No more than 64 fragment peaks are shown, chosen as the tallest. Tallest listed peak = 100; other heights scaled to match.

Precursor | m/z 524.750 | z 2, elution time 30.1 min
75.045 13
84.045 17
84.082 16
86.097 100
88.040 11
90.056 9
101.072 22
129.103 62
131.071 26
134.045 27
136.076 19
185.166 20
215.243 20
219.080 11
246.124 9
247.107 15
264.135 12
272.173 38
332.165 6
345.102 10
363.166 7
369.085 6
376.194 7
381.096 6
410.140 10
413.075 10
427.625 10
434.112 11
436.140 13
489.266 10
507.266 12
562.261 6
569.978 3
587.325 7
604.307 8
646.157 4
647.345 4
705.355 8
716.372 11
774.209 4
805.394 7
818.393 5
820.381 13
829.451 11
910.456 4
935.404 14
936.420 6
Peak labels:
376.194	y(3)
604.307	y(5)
705.355	y(6)
820.381	y(7)
935.404	y(8)
86.097	imm L/I
88.040	imm D
Possible peptides:
* IDDTDLSNR [0.99]
Theoretical neutral mass: 1047.4833 Da | Matched intensity: 24% | Backbone bonds with an ion: 5 of 8 | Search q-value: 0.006 | Protein's organism: Plasmodium falciparum

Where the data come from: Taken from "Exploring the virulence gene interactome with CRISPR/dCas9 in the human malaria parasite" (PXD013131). Species: Plasmodium falciparum 3D7. Recorded for this sample: strain: 3D7. The peptides come from proteins digested with trypsin. Precursors were fragmented using HCD; instrument: Q Exactive HF-X.